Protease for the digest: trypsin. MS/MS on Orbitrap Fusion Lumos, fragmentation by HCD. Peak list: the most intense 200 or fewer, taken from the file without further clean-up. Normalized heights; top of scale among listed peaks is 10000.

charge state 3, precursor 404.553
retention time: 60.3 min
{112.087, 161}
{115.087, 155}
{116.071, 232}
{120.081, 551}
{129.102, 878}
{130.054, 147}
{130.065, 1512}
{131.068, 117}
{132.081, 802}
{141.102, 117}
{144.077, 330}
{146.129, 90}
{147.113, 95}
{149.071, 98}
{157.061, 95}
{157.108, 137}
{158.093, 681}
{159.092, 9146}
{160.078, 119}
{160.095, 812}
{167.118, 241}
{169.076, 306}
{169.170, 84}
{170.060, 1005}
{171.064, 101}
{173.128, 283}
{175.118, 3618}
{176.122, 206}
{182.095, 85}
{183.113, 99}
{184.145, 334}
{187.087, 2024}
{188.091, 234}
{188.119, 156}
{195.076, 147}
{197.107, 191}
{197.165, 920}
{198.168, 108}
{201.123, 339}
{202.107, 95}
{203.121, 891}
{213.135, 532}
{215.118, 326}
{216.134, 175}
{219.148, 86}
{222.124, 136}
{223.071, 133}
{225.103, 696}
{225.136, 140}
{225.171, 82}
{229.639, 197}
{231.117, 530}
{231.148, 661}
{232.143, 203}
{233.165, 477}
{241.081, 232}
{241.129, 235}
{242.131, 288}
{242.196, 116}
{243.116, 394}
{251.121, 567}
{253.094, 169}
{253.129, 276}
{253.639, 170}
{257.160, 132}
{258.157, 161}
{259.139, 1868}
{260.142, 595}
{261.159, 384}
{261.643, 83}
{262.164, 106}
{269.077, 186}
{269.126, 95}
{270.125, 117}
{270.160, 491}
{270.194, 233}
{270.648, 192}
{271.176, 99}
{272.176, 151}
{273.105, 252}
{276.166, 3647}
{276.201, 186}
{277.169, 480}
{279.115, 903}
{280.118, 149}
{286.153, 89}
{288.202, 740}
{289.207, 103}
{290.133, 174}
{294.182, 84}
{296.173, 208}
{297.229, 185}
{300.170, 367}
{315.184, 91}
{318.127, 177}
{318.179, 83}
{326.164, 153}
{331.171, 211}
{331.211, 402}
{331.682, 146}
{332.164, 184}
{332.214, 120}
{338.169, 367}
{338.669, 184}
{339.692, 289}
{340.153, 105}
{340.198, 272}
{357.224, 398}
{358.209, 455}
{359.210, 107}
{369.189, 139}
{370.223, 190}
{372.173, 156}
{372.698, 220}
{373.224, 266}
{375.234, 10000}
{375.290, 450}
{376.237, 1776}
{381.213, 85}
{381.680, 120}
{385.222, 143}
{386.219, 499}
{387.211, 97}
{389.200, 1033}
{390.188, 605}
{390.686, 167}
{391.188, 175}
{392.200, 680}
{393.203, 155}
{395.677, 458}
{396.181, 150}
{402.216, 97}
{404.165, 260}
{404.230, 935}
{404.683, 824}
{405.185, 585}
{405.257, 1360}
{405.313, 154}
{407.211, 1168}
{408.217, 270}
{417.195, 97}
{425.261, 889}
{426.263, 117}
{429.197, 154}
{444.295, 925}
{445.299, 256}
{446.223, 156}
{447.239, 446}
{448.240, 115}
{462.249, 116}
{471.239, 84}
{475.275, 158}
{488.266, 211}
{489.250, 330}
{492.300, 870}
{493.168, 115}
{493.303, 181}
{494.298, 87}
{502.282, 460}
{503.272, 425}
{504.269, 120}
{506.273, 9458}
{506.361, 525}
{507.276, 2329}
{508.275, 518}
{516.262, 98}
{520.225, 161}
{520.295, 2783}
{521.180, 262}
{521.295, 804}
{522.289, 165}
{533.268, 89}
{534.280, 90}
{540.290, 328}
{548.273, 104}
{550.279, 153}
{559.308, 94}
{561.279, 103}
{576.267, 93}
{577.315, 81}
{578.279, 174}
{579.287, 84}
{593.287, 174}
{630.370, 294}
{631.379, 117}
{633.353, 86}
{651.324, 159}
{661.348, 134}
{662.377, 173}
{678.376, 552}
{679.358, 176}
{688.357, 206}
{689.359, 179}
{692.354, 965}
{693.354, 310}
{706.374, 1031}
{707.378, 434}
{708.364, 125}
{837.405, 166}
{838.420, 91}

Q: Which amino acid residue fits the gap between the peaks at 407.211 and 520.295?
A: Peak-to-peak difference 113.084; matches leucine or isoleucine (L/I), residue mass 113.084.

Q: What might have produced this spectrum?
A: {"KMFLWMVTR": 0.99}

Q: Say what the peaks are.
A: R-NH3 immonium 112.087, F immonium 120.081, y1-H2O 157.108, y1-NH3 158.093, W immonium 159.092, W immonium 13C 160.095, VT-CO internal 173.128, y1 175.118, y1 13C 176.122, VT-H2O internal 183.113, y3(2+) 188.119, VT internal 201.123, MV-CO internal 203.121, MV internal 231.117, FL-CO internal 233.165, b2-H2O 242.131, b2-NH3 243.116, MF-CO internal 251.121, y4(2+) 253.639, y2-H2O 258.157, y2-NH3 259.139, y2-NH3 13C 260.142, FL internal 261.159, FL internal 13C 262.164, LW-CO internal 272.176, y2 276.166, y2 13C 277.169, MF internal 279.115, MF internal 13C 280.118, WM-CO internal 290.133, LW internal 300.170, WM internal 318.127, MVT internal 332.164, y5-NH3(2+) 338.169, y5-NH3(2+) 13C 338.669, y3-H2O 357.224, y3-NH3 358.209, y3-NH3 13C 359.210, y3 375.234, y3 13C 376.237, b3-H2O 389.200, b3-NH3 390.188, MFL internal 392.200, MFL internal 13C 393.203, b3 407.211, b3 13C 408.217, WMV internal 417.195, FLW internal 447.239, FLW internal 13C 448.240, y4-H2O 488.266, y4-NH3 489.250, a4 492.300, a4 13C 493.303, b4-H2O 502.282, b4-NH3 503.272, y4 506.273, y4 13C 507.276, y4 13C2 508.275, b4 520.295, b4 13C 521.295, y8-H2O(2+) 533.268, MFLW internal 578.279, MFLW internal 13C 579.287, a5 678.376, b5-H2O 688.357, b5-H2O 13C 689.359, y5 692.354, y5 13C 693.354, b5 706.374, b5 13C 707.378, b6 837.405